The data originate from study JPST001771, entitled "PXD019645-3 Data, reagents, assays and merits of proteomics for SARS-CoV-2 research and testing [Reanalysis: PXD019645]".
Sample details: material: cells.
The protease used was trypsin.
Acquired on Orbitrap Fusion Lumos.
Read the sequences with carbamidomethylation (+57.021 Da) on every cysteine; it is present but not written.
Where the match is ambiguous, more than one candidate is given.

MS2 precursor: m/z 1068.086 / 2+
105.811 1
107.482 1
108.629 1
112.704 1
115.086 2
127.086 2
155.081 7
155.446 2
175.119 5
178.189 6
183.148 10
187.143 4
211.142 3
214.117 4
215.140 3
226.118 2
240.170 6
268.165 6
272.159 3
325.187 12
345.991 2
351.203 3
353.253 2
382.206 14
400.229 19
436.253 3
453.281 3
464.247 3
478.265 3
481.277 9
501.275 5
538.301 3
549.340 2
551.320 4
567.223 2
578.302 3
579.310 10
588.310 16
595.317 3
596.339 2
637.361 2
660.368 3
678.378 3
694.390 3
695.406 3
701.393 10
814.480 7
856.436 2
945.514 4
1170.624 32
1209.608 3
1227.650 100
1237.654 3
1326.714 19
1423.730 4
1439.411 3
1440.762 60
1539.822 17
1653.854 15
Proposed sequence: TLGPINVNVGPQMIISTPQR
Reliability: confident
Modified residues: none | Theoretical neutral mass: 2134.1569 Da | Share of listed intensity explained: 84% | Precursor neutral mass: 2134.157 Da | Order taken from the database: T1-L2, P4-I5, P11-Q12, P18-Q19
Fragment matches: 175.119: y1 | 400.229: y3 | 501.275: y4 | 588.310: y5 | 701.393: y6 | 814.480: y7 | 945.514: y8 | 1170.624: y10 | 1227.650: y11 | 1326.714: y12 | 1440.762: y13 | 1539.822: y14 | 1653.854: y15 | 215.140: b2 | 272.159: b3 | 596.339: b6 | 695.406: b7 | 1423.730: y13-NH3 | 351.203: b4-H2O | 579.310: b6-NH3 | 678.378: b7-NH3 | 187.143: a2 | 127.086: internal-GP-CO | 155.081: internal-GP | 183.148: internal-PI-CO | 211.142: internal-PI | 214.117: internal-NV | 226.118: internal-PQ | 268.165: internal-LGP | 325.187: internal-PIN | 382.206: internal-GPIN | 637.361: internal-PINVNV